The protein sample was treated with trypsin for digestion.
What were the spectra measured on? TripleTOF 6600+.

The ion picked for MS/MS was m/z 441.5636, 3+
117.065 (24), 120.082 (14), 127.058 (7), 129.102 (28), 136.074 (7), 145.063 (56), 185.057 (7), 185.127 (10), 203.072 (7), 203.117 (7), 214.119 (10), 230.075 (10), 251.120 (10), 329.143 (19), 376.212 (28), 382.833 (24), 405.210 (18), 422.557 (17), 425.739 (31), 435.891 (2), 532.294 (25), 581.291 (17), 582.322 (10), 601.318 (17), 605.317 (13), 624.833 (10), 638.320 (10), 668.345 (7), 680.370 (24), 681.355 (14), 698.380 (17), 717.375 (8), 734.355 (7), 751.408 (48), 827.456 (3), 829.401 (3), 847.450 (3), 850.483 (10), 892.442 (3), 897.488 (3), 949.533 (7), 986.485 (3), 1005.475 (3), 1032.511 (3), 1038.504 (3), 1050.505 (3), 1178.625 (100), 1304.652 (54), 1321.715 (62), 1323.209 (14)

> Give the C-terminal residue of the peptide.
Arginine (R).

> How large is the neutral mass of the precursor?
Neutral mass: 1321.669 Da; formula: (m/z − 1.00728) × 3.

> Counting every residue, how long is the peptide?
It has 12 residues.

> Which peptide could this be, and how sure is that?
GSDNVVAFKTER
Confidence: almost certain
Alternative assignments: -

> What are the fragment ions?
- 117.065: a2
- 120.082: immonium F
- 145.063: b2
- 214.119: int(NV)
- 230.075: int(DN)
- 329.143: int(DNV)
- 376.212: y6 2+
- 405.210: y3
- 422.557: y11 3+
- 425.739: y7 2+
- 435.891: p-NH3 3+
- 532.294: y9 2+
- 581.291: y10-NH3 2+
- 680.370: y5
- 751.408: y6
- 850.483: y7
- 949.533: y8
- 1178.625: y10